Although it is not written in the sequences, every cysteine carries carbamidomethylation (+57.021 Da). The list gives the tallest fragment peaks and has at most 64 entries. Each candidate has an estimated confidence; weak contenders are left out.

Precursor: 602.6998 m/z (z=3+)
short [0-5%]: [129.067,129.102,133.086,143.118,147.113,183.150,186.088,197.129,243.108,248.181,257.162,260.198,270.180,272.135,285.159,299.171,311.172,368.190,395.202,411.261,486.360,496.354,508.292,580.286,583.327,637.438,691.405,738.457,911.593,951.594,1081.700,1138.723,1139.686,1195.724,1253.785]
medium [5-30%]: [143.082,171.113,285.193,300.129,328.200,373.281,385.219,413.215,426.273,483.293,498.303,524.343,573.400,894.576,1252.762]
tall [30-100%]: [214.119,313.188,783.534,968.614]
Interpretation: (+43.01)-VAVLGAGGGIGQPLSLLLK
Estimated probability: 0.90
Formula: C82H144N22O23
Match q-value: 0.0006
Source protein: Malate dehydrogenase (LOC113495992, A0A7E5VRR1)
Residues: 31-49
Organism: Trichoplusia ni
Residues the ladder does not order: P13-L14
Marked peaks: 129.067 (int GA) | 129.102 (y1-H2O) | 143.082 (b1) | 143.118 (int AV-CO) | 147.113 (y1) | 171.113 (int AV) | 186.088 (int GQ) | 214.119 (b2) | 243.108 (int GAGG) | 260.198 (y2) | 270.180 (int VLG) | 285.193 (a3) | 299.171 (int IGQ) | 313.188 (b3) | 373.281 (y3) | 411.261 (int PLSL) | 426.273 (b4) | 483.293 (b5) | 486.360 (y4) | 524.343 (int PLSLL) | 573.400 (y5) | 738.457 (y16-H2O++) | 783.534 (y7) | 911.593 (y8) | 951.594 (y9-NH3) | 968.614 (y9) | 1081.700 (y10) | 1138.723 (y11) | 1252.762 (y13)

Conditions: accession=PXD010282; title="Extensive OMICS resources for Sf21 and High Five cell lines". The study covers Spodoptera frugiperda and Trichoplusia ni. Experimental condition: strain: High Five; material: cells; extract: tryptic peptides, high pH reversed-phase prefractionated; method: MaxQuant Andromeda peak list, HCD FTMS. Proteins were subjected to digestion with trypsin. Note that fragments of known charge are reported as if singly charged.